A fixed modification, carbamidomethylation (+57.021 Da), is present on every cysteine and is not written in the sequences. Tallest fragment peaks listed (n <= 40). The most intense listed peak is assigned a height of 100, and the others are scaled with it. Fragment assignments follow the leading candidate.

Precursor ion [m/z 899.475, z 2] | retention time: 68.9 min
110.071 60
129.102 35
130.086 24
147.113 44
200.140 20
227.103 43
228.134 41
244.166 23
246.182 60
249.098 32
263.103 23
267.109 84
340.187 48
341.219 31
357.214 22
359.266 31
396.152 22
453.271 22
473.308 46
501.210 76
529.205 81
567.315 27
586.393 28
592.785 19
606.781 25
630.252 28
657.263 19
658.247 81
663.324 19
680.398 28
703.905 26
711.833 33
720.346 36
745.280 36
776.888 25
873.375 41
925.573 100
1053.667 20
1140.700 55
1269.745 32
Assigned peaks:
  110.071 immonium H
  129.102 y1-H2O
  130.086 y1-NH3
  147.113 y1
  200.140 internal LN-CO
  227.103 internal PE
  228.134 internal LN
  246.182 y2
  249.098 internal EH-H2O
  263.103 b2
  267.109 internal EH
  340.187 internal PEI
  341.219 internal ILN
  359.266 y3
  396.152 internal EHQ[+0.9840]
  453.271 internal PEIL
  473.308 y4
  501.210 a4
  529.205 b4
  567.315 internal PEILN
  586.393 y5
  606.781 b10²⁺
  630.252 a5
  658.247 b5
  663.324 b11²⁺
  680.398 internal PEILNL
  703.905 y12²⁺
  711.833 b12-NH3²⁺
  720.346 b12²⁺
  745.280 b6
  776.888 b13²⁺
  873.375 b7
  925.573 y8
  1053.667 y9
  1140.700 y10
  1269.745 y11
Proposed sequence: FDEHQ[+0.9840]SKPEILNLVK, very strong
Elemental formula: C81H128N20O26; Intensity explained: 95%; Cleavages seen: 11 of 14; From protein: Collagen alpha-3(VI) chain (COL6A3, P12111); Measured neutral mass: 1796.935 Da

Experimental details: The sample originates from Homo sapiens. The protease used was trypsin. Precursor fragmentation: HCD.